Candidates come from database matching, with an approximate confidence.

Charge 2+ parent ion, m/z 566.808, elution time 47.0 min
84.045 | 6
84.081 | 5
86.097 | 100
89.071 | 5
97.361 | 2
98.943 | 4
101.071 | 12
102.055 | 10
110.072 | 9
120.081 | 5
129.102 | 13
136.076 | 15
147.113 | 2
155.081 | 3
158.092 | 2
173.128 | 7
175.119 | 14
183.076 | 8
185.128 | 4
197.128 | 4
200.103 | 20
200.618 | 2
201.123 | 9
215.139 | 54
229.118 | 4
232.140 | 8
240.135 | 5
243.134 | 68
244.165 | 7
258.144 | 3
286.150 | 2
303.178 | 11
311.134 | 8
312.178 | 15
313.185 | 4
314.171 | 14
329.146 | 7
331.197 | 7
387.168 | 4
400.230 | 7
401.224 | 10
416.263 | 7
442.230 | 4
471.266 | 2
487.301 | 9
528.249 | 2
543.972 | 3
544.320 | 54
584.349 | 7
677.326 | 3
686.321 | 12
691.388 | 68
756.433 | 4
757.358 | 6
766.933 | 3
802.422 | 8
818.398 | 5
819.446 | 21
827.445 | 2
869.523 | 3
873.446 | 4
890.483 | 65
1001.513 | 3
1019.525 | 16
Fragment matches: 175.119 y1 | 232.140 y2 | 303.178 y3 | 416.263 y4 | 487.301 y5 | 544.320 y6 | 691.388 y7 | 819.446 y8 | 890.483 y9 | 1019.525 y10 | 243.134 b2 | 314.171 b3 | 442.230 b4 | 158.092 y1-NH3 | 286.150 y3-NH3 | 802.422 y8-NH3 | 1001.513 y10-H2O | 215.139 a2 | 185.128 int AL | 200.103 int AQ | 311.134 int EAQ-H2O | 313.185 int GALA | 329.146 int EAQ | 84.045 imm E-H2O | 86.097 imm L/I | 101.071 imm Q | 102.055 imm E | 120.081 imm F
Likeliest peptide: IEAQFGALAGR
Posterior probability: 99%
Alternative assignments: n/a
PTMs: none; Molecular formula: C50H81N15O15; Backbone bonds with an ion: 10 of 10
Probably mixed in: EKLEVVELASATDHR, 3+, precursor 566.30. Ions: 258.144 b2 | 312.178 y2 | 528.249 y4 | 686.321 y6 | 757.358 y7 | 827.445 b7

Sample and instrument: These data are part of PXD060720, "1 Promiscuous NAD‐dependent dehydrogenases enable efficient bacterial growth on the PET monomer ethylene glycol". The biological material was derived from Paracoccus denitrificans SD1. Cell pellets lysed in detergent with heat and sonication, reduced (TCEP), alkylated (iodoacetamide), SP3 cleanup and tryptic digest, C18 desalting; nanoLC C18 reversed-phase, Orbitrap, data-independent acquisition. Recorded for this sample: material: cells. The digestion used trypsin. Run on Orbitrap Exploris 480, fragmented with HCD.